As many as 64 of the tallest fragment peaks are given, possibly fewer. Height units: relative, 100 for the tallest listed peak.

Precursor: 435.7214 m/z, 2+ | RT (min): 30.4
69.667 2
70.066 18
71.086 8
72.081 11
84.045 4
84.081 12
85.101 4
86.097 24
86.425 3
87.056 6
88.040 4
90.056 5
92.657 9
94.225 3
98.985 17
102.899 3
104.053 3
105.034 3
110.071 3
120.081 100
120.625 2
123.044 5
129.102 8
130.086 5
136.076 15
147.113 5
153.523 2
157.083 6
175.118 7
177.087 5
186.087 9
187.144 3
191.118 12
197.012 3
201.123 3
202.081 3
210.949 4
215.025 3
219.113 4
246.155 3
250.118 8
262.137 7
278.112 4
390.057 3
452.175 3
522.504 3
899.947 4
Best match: SNFIFDK (confidence 75%)
Precursor neutral mass: 869.428 Da
Fragment matches: 84.081 = imm(K-17) | 86.097 = imm(L/I) | 87.056 = imm(N) | 88.040 = imm(D) | 120.081 = imm(F) | 129.102 = y1-18 | 130.086 = y1-17 | 147.113 = y1 | 202.081 = b2 | 262.137 = y2

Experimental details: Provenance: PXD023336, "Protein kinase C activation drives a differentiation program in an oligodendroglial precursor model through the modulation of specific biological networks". The analysed material came from Homo sapiens. Sample conditions: strain: MO3.13 oligodendroglial cell line; material: cells; treatment: untreated control; medium: DMEM high glucose with 10% FBS. Enzymatic digestion was performed using trypsin. Instrument used: Q Exactive. Fragmentation used: HCD.